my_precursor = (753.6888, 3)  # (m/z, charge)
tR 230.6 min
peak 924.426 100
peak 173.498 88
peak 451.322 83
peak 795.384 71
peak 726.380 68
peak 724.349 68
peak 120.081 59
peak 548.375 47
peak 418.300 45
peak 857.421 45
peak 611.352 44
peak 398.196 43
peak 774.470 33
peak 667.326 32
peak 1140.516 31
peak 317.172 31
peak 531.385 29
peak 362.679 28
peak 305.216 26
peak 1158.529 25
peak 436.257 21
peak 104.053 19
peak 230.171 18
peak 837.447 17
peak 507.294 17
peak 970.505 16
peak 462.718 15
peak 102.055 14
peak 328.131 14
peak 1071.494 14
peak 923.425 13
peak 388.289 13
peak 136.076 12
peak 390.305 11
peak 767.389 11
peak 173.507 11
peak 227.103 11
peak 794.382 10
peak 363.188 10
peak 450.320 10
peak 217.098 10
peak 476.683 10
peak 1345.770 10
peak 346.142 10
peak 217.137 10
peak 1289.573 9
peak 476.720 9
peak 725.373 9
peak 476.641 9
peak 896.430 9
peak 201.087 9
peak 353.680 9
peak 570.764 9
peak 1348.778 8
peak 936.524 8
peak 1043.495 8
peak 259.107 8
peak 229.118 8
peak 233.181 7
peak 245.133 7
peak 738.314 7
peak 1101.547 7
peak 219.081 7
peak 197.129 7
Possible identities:
* [+304.2071]-MAC[+57.0215]GAEFSMLMDC[+57.0215]K[+304.2071], probability 99%
Elemental formula: C82[13C]14H157N19[15N]4O28S5 | Monoisotopic mass: 2258.0523 Da | Explained intensity: 56% | Protein: Protein RCC2 (Rcc2, Q8BK67) | Protein positions: 257-270 | Organism: Mus musculus
What each peak is: 102.055 = immonium E; 104.053 = immonium M; 120.081 = immonium F; 201.087 = int(AE); 217.137 = int(ML-CO); 219.081 = int(SM); 245.133 = int(ML); 305.216 = whole tag; 436.257 = b1; 451.322 = y1; 507.294 = b2; 611.352 = y2; 667.326 = b3; 724.349 = b4; 726.380 = y3; 767.389 = a5; 795.384 = b5; 857.421 = y4; 896.430 = a6; 924.426 = b6; 970.505 = y5; 1043.495 = a7; 1071.494 = b7; 1101.547 = y6; 1140.516 = b8-H2O; 1158.529 = b8; 1289.573 = b9

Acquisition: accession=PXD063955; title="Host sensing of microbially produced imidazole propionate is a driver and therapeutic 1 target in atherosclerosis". Species: Mus musculus. Protein cleavage by trypsin. Spectra were acquired by HCD fragmentation; the instrument was Orbitrap Fusion.